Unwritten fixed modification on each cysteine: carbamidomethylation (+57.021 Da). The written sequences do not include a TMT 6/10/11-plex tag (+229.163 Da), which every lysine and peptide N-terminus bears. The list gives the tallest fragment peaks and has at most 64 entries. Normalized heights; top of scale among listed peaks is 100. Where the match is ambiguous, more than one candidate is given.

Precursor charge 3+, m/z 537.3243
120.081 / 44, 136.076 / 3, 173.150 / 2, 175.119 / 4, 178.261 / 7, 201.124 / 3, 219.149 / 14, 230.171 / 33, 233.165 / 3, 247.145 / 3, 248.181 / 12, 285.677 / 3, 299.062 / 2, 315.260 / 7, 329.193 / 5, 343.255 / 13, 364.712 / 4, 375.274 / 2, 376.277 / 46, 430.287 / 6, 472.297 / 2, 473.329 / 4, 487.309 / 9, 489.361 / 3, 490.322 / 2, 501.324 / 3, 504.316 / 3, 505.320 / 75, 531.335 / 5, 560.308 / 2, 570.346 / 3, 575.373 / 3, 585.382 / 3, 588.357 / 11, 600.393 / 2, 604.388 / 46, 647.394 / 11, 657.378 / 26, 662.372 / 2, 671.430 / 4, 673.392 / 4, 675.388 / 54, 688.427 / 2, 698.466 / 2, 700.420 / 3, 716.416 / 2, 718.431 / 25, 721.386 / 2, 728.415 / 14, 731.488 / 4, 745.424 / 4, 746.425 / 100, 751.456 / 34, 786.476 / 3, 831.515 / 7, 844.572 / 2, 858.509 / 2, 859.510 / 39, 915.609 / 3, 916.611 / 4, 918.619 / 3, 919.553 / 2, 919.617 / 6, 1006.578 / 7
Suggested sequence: ISTGSAIFVEK
Confidence: 0.99
Modified residues: only the fixed ones; Theoretical neutral mass: 1608.9493 Da; Explained intensity: 83%; Backbone bonds with an ion: 10 of 10; Residues the ladder does not order: none
Fragment matches: immonium F 120.081 | internal FV-CO 219.149 | tag ion 230.171 | internal FV 247.145 | a1+ 315.260 | b1+ 343.255 | y1+ 376.277 | b2+ 430.287 | y2-H2O+ 487.309 | y2+ 505.320 | b3+ 531.335 | b4-H2O+ 570.346 | b4+ 588.357 | y3+ 604.388 | a5+ 647.394 | b5-H2O+ 657.378 | b5+ 675.388 | a6+ 718.431 | b6-H2O+ 728.415 | b6+ 746.425 | y4+ 751.456 | a7+ 831.515 | b7+ 859.510 | b8+ 1006.578

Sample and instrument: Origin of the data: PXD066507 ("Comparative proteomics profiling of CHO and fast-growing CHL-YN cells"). Sample: Cricetulus griseus. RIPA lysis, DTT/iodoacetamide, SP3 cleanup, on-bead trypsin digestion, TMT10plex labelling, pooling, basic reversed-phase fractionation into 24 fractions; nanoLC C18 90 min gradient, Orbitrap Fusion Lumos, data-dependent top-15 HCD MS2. Conditions of this sample: tmt channels: CHO-K1-IgG cells, CHL-YN-IgG cells, lung tissue (triplicates); fraction: 24. The digestion used trypsin. Fragment spectra were generated by HCD and measured on Orbitrap Fusion Lumos.